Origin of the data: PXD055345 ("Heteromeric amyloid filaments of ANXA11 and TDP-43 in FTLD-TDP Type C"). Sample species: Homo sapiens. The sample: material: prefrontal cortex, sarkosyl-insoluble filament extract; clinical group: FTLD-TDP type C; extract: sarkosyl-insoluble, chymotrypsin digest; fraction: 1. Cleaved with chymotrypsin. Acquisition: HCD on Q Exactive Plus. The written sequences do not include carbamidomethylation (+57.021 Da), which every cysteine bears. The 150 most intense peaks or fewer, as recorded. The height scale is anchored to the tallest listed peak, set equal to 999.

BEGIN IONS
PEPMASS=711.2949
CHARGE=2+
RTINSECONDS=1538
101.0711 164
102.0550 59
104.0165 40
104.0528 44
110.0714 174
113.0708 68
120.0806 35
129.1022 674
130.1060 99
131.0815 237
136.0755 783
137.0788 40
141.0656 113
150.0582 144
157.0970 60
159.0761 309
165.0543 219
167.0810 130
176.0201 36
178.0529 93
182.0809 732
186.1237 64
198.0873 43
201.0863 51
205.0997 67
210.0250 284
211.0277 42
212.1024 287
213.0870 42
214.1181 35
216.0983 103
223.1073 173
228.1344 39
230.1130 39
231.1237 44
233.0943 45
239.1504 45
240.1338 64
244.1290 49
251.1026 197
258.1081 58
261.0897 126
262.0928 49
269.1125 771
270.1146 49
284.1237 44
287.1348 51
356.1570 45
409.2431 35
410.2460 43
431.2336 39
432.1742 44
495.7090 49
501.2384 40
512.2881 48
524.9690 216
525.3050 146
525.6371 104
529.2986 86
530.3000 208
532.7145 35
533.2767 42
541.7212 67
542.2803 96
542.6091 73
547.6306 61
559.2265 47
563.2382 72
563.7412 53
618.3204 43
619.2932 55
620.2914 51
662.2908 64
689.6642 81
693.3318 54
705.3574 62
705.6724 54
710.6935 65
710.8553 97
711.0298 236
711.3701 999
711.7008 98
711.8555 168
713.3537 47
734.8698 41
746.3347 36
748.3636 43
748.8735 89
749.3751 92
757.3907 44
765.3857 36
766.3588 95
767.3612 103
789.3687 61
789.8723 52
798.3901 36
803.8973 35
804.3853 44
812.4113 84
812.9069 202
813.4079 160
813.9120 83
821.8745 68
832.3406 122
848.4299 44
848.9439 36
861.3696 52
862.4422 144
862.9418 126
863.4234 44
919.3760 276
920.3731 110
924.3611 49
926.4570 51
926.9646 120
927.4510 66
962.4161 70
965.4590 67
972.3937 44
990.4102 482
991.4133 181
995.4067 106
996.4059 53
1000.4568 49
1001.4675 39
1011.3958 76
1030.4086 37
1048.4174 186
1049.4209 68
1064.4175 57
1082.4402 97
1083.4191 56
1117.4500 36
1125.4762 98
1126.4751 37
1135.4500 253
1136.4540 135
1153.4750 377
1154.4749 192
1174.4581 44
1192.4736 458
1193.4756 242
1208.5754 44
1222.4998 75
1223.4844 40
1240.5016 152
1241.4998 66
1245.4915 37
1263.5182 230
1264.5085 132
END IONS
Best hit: ASAGSESRDEYSY
Probability correct: 0.99
Other possibilities: none
Mods: none | Formula: C58H84N16O26 | Theoretical neutral mass: 1420.5743 Da | Error: +0.7 ppm | Cleavages seen: 11 of 12 | Precursor neutral mass: 1420.575 Da | Order taken from the database: A1-S2
Fragment assignments: 102.0550 imm E, 131.0815 a(2), 136.0755 imm Y, 137.0788 imm Y 13C, 141.0656 b(2)-H2O, 159.0761 b(2), 182.0809 y(1), 198.0873 int. SAG-H2O, 212.1024 b(3)-H2O, 216.0983 int. SAG, 230.1130 b(3), 251.1026 y(2)-H2O, 269.1125 y(2), 270.1146 y(2) 13C, 287.1348 b(4), 356.1570 b(5)-H2O, 432.1742 y(3), 495.7090 b(10)++, 559.2265 y(9)-H2O++, 746.3347 b(8), 832.3406 y(6), 861.3696 b(9), 919.3760 y(7), 920.3731 y(7) 13C, 962.4161 a(10), 972.3937 b(10)-H2O, 990.4102 b(10), 991.4133 b(10) 13C, 1030.4086 y(8)-H2O, 1048.4174 y(8), 1049.4209 y(8) 13C, 1117.4500 y(9)-H2O, 1125.4762 a(11), 1126.4751 a(11) 13C, 1135.4500 y(9), 1136.4540 y(9) 13C, 1153.4750 b(11), 1154.4749 b(11) 13C, 1174.4581 y(10)-H2O, 1192.4736 y(10), 1193.4756 y(10) 13C, 1222.4998 b(12)-H2O, 1223.4844 b(12)-NH3, 1240.5016 b(12), 1241.4998 b(12) 13C, 1245.4915 y(11)-H2O, 1263.5182 y(11)